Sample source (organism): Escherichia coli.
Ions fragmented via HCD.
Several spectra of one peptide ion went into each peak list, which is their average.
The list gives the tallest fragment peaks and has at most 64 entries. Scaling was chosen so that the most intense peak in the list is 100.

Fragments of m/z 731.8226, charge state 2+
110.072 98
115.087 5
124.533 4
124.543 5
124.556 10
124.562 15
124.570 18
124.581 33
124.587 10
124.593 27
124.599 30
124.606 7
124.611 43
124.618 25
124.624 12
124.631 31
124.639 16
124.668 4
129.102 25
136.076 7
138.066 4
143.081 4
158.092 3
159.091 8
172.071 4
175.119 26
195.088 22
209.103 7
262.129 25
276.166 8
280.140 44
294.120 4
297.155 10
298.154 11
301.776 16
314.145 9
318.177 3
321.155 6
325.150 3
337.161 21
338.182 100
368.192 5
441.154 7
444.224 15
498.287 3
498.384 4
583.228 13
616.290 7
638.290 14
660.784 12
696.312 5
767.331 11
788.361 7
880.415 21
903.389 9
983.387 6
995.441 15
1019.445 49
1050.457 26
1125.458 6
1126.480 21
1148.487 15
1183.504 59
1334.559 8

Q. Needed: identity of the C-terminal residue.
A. That is arginine (R).

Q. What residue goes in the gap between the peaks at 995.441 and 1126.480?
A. Gap 131.039: methionine (M), residue mass 131.040.

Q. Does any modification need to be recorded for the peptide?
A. No.

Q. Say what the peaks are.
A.
- y2+, 338.182
- imm(H), 110.072
- y10+, 1183.504
- b3+, 280.140
- y1+, 175.119
- b3-H2O+, 262.129
- internal HG, 195.088
- y7+, 880.415
- y9+, 1126.480
- b4+, 337.161
- y8+, 995.441
- y5+, 638.290
- b6+, 583.228
- y11++, 660.784
- y6+, 767.331
- internal HGMD, 441.154
- internal AH, 209.103
- imm(Y), 136.076
- y2-NH3+, 321.155
- b11+, 1125.458
- a2+, 115.087
- b7+, 696.312
- b2+, 143.081
- y1-NH3+, 158.092

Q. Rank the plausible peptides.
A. AAHGMDIEGQDYR (prob. 99%)

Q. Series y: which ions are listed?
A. y1, y2, y5, y6, y7, y8, y9, y10 and y11.

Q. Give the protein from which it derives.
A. L-fucose isomerase (fucI, P69922), residues 568 to 580.